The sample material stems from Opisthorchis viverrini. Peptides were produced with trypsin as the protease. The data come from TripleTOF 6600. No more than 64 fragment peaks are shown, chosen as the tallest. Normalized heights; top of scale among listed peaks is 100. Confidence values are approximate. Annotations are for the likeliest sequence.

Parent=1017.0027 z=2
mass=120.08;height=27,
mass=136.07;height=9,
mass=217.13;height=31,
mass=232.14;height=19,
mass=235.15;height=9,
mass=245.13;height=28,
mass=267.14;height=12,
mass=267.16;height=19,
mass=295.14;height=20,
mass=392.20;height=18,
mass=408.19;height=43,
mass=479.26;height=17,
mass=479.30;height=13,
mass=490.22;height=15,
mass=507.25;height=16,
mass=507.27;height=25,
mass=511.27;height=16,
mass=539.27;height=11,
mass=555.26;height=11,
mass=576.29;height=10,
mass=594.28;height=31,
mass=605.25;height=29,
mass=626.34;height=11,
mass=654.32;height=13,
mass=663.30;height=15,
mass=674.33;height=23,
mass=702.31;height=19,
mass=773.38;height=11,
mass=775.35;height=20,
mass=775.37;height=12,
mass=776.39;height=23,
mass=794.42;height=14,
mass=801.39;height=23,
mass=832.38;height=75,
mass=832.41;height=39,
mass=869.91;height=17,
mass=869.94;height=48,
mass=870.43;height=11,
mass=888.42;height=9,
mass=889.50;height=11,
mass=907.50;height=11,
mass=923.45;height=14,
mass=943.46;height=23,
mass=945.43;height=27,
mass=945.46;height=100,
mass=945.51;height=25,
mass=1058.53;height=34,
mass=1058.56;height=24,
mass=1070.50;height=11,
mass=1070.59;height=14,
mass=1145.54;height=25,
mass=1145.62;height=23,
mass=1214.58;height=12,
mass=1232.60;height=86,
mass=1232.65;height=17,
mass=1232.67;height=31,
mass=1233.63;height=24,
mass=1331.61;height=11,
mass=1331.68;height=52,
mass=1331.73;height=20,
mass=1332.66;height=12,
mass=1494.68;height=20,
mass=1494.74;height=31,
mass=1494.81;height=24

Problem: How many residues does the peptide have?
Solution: A total of 18 residues.

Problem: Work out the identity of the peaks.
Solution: 232.14 (y2 +GR), 490.22 (y4 +EE), 605.25 (y5 +D), 775.35 (y7 +GL), 832.38 (y8 +G), 945.46 (y9 +L), 1058.56 (y10 +I), 1145.54 (y11 +S), 1232.60 (y12 +S), 1331.68 (y13 +V), 1494.74 (y14 +Y), 869.94 (y16++ +PF), 943.46 (y17++ +F), 295.14 (b2 +FF), 392.20 (b3 +P), 539.27 (b4 +F), 702.31 (b5 +Y), 801.39 (b6 +V), 888.42 (b7 +S), 1214.58 (y12-H2O), 870.43 (b7-H2O), 1070.50 (b9-H2O), 267.14 (a2), 511.27 (a4), 674.33 (a5), 217.13 (internal-FP-CO), 245.13 (internal-FP), 408.19 (internal-PFY), 507.27 (internal-PFYV), 555.26 (internal-FPFY), 120.08 (immonium F), 136.07 (immonium Y)

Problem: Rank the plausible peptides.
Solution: FFPFYVSSILGGLDEEGR (0.99)

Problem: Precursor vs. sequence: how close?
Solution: -1.6 ppm, based on a calculated m/z of 1017.0044.

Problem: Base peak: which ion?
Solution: The signal at m/z 945.46 corresponds to y9, namely the last 9 residues (LGGLDEEGR), charge 1+.

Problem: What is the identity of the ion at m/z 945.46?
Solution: m/z 945.46 is y9: the last 9 residues (LGGLDEEGR), charge 1+.

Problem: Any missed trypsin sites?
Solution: No missed cleavages.